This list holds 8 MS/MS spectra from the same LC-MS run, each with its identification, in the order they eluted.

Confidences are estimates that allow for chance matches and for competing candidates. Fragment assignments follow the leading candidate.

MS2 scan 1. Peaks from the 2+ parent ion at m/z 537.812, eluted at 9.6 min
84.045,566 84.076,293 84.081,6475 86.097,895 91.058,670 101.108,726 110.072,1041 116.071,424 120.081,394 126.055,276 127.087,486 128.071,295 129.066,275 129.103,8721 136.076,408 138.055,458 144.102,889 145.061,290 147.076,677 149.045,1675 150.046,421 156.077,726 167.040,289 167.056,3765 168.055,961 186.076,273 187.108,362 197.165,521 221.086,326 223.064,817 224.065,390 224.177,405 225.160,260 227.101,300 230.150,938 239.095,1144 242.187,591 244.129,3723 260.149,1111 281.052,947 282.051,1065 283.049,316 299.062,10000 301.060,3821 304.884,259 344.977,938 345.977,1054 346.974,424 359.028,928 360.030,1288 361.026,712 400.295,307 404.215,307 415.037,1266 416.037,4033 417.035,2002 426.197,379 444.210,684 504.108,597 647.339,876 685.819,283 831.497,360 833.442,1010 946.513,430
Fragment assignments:
147.076,y1 +Q
244.129,y2 +P
647.339,y6
833.442,y8 +SV
946.513,y9 +L
242.187,b2 +KL
831.497,b8
129.066,y1-H2O
227.101,y2-NH3
224.177,b2-H2O
225.160,b2-NH3
101.108,a1
84.045,imm Q-NH3
84.081,imm K-NH3
86.097,imm L/I
Best candidate: KLSVSSTKPQ
Estimated probability: 90%
Chemical formula: C46H83N13O16

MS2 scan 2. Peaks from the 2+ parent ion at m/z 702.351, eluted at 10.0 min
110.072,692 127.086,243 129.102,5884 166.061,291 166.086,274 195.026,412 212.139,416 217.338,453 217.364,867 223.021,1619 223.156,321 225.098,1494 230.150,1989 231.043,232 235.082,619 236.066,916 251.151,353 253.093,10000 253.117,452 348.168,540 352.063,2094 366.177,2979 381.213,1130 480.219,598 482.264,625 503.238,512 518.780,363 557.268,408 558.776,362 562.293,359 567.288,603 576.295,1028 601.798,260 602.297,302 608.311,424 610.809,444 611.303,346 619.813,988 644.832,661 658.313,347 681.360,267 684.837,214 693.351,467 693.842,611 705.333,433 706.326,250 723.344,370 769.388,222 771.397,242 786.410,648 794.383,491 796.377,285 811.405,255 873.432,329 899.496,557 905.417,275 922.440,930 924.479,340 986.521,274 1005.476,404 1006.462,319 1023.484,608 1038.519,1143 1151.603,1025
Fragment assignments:
166.086,y1 +F
253.117,y2 +S
381.213,y3 +K
482.264,y4 +T
681.360,y6 +AQ
796.377,y7 +D
924.479,y8 +K
1038.519,y9 +N
644.832,y11++ +HI
253.093,b2 +DH
366.177,b3 +I
480.219,b4 +N
608.311,b5 +K
723.344,b6 +D
794.383,b7 +A
922.440,b8 +Q
1023.484,b9 +T
576.295,b10++ +K
619.813,b11++ +S
235.082,b2-H2O
348.168,b3-H2O
705.333,b6-H2O
706.326,b6-NH3
905.417,b8-NH3
1005.476,b9-H2O
1006.462,b9-NH3
503.238,b9-H2O++
567.288,b10-H2O++
610.809,b11-H2O++
611.303,b11-NH3++
225.098,a2
693.351,parent-H2O++
693.842,parent-NH3++
212.139,internal TK-H2O
223.156,internal HI-CO
230.150,internal TK
251.151,internal HI
110.072,imm H
Best candidate: DHINKDAQTKSF
Estimated probability: 99%
Chemical formula: C60H94N18O21

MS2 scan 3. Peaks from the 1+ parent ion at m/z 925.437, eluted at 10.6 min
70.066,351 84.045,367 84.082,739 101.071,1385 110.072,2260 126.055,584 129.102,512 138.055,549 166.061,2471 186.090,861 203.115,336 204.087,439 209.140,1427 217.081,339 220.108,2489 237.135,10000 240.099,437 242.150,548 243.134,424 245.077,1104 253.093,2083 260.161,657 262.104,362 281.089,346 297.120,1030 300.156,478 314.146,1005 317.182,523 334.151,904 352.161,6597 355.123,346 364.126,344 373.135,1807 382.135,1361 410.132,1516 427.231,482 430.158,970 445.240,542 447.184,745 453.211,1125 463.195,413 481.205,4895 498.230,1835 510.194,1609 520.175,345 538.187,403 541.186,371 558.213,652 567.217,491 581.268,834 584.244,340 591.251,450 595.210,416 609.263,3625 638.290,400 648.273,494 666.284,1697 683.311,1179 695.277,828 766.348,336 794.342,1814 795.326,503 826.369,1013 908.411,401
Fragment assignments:
260.161,y2 +QL
317.182,y3 +G
445.240,y4 +Q
826.369,y7 +HDE
237.135,b2 +VH
352.161,b3 +D
481.205,b4 +E
609.263,b5 +Q
666.284,b6 +G
794.342,b7 +Q
242.150,y2-H2O
427.231,y4-H2O
463.195,b4-H2O
591.251,b5-H2O
648.273,b6-H2O
209.140,a2
453.211,a4
581.268,a5
638.290,a6
766.348,a7
908.411,parent-NH3
217.081,internal DE-CO
245.077,internal DE
253.093,internal HD
314.146,internal QGQ
355.123,internal DEQ-H2O
364.126,internal HDE-H2O
373.135,internal DEQ
382.135,internal HDE
430.158,internal DEQG
510.194,internal HDEQ
84.045,imm E-H2O
101.071,imm Q
110.072,imm H
Best candidate: VHDEQGQL
Estimated probability: 99%
Chemical formula: C38H60N12O15

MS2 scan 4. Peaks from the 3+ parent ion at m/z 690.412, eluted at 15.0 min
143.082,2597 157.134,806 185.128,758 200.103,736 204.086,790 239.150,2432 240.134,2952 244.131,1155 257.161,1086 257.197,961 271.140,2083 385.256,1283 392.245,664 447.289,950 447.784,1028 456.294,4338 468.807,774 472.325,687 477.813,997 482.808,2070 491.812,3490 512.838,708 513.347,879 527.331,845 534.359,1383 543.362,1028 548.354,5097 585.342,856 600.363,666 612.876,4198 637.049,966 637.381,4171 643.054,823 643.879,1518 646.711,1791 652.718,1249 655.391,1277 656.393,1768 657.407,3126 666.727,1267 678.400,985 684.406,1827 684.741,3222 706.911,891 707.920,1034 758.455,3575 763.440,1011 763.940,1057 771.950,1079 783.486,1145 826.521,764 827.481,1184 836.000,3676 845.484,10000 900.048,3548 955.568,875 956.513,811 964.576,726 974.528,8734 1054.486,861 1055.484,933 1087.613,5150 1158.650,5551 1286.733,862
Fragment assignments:
472.325,y4
543.362,y5 +A
657.407,y6 +N
758.455,y7 +T
845.484,y8 +S
974.528,y9 +E
1087.613,y10 +L
1158.650,y11 +A
1286.733,y12 +K
643.879,y12++
707.920,y13++ +K
771.950,y14++ +Q
836.000,y15++ +K
900.048,y16++ +K
600.363,y16+++
643.054,y17+++ +Q
143.082,b2 +AA
271.140,b3 +Q
527.331,b5 +KK
655.391,b6 +Q
783.486,b7 +K
392.245,b7++
456.294,b8++ +K
491.812,b9++ +A
548.354,b10++ +L
612.876,b11++ +E
656.393,b12++ +S
706.911,b13++ +T
763.940,b14++ +N
185.128,y2-H2O
827.481,y8-H2O
956.513,y9-H2O
763.440,y14-NH3++
955.568,y17-NH3++
637.381,b6-H2O
447.289,b8-H2O++
447.784,b8-NH3++
482.808,b9-H2O++
684.406,parent-H2O+++
684.741,parent-NH3+++
200.103,internal AQ
257.161,internal QK
257.197,internal KK
385.256,internal QKK
Best candidate: AAQKKQKKALESTNARLAL
Estimated probability: 99%
Chemical formula: C89H161N29O27

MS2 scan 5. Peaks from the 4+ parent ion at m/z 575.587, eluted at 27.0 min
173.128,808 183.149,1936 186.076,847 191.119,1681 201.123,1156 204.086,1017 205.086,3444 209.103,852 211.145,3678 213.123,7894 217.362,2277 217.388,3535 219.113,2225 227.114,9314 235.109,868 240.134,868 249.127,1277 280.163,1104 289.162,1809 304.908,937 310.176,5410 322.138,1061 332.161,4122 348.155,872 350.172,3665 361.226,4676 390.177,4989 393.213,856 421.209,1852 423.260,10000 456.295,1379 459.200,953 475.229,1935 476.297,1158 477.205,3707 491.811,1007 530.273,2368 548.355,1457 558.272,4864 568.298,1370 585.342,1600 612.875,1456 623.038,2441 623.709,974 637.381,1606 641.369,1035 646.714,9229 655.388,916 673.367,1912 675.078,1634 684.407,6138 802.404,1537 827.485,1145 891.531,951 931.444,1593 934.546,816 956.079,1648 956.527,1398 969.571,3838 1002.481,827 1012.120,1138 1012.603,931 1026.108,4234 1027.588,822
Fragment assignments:
249.127,y2 +VM
655.388,b6
456.295,b8++ +KK
491.811,b9++ +A
548.355,b10++ +L
612.875,b11++ +E
585.342,b16+++
623.038,b17+++ +L
969.571,b18++ +A
646.714,b18+++
1026.108,b19++ +L
684.407,b19+++
191.119,b4-H2O++
637.381,b6-H2O
Best candidate: AAQKKQKKALESTNARLALVM
Estimated probability: 90%
Chemical formula: C99H179N31O29S

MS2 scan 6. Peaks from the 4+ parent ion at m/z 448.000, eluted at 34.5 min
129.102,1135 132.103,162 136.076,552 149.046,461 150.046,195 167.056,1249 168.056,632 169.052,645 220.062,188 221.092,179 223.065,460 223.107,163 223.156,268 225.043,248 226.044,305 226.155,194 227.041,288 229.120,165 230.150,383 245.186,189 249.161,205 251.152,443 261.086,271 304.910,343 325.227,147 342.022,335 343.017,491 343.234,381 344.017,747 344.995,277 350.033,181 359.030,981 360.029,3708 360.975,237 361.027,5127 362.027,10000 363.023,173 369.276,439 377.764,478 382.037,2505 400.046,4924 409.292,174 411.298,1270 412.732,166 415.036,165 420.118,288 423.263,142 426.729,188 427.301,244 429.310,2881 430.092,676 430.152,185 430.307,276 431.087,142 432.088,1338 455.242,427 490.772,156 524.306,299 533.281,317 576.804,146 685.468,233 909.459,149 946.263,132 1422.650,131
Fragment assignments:
423.263,y3 +KIY
524.306,y4 +T
426.729,b7++
909.459,b8 +G
455.242,b8++
533.281,b10++ +VG
576.804,b11++ +S
249.161,a2
136.076,imm Y
Best candidate: LYHRNPAGVGSITKIY
Estimated probability: 90%
Chemical formula: C82H129N23O22

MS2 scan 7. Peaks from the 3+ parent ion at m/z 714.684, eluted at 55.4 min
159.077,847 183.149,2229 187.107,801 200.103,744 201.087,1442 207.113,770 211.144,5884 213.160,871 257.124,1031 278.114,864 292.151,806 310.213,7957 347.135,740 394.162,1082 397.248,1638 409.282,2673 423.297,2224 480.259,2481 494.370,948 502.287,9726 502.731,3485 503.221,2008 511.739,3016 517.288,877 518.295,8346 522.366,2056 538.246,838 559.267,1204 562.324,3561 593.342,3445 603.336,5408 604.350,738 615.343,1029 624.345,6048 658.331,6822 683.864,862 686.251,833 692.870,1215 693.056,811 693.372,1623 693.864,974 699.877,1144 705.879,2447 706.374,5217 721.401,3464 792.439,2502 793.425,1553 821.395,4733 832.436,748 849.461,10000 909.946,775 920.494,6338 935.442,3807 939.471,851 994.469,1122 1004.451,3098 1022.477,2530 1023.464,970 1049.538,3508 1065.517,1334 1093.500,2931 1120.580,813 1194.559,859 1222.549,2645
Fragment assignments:
480.259,y4
593.342,y5 +I
721.401,y6 +Q
792.439,y7 +A
849.461,y8 +G
920.494,y9 +A
1049.538,y10 +E
1120.580,y11 +A
559.267,b4
658.331,b5 +V
821.395,b6 +Y
935.442,b7 +N
1022.477,b8 +S
511.739,b8++
1093.500,b9 +A
1222.549,b10 +E
909.946,b16++
832.436,y8-NH3
1004.451,b8-H2O
502.731,b8-H2O++
503.221,b8-NH3++
538.246,b9-H2O++
1065.517,a9
1194.559,a10
159.077,internal SA
200.103,internal AQ
201.087,internal AE
257.124,internal GAQ
278.114,internal YN
Best candidate: (pyro)-QYRQVYNSAEAGAQIRSFA
Estimated probability: 99%
Chemical formula: C94H140N28O30

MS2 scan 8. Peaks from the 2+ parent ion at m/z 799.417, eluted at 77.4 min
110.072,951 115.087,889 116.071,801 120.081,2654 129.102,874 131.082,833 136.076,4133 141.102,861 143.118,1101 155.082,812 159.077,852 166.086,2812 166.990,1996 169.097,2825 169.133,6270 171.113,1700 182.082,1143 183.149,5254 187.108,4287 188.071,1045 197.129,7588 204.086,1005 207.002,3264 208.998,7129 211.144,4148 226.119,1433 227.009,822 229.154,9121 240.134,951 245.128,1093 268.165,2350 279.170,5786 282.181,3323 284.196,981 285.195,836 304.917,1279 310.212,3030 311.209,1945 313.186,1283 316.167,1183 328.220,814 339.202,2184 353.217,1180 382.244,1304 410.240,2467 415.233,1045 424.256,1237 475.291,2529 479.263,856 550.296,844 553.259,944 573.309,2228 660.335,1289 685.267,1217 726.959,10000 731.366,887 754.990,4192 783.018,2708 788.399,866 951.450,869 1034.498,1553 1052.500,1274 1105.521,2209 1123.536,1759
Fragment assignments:
166.086,y1 +F
279.170,y2 +L
475.291,y4 +PV
226.119,b3 +AGP
339.202,b4 +L
410.240,b5 +A
573.309,b6 +Y
660.335,b7 +S
731.366,b8 +A
788.399,b9 +G
951.450,b10 +Y
1052.500,b11 +T
1123.536,b12 +A
1034.498,b11-H2O
1105.521,b12-H2O
311.209,a4
382.244,a5
268.165,internal GPL
282.181,internal PLA
310.212,internal PVL
120.081,imm F
136.076,imm Y
Best candidate: AGPLAYSAGYTAPVLF
Estimated probability: 99%
Chemical formula: C77H112N16O21

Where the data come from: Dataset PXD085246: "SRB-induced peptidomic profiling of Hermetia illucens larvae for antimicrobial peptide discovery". Sample: Hermetia illucens. The study looks for antimicrobial peptides that black soldier fly larvae make when challenged with the sulfate-reducing bacterium Desulfovibrio vulgaris. Fifth-instar larvae injected with D. vulgaris were compared with untreated control larvae by peptidomics, and upregulated peptides were screened as antimicrobial candidates. Sample conditions: material: whole larvae; time: fifth-instar larvae, 24 h after challenge; treatment: untreated control; extract: 8 M urea lysate, ultrafiltration filtrate (peptides). No protease was used to prepare these peptides. Recorded with HCD fragmentation (instrument: Q Exactive HF-X).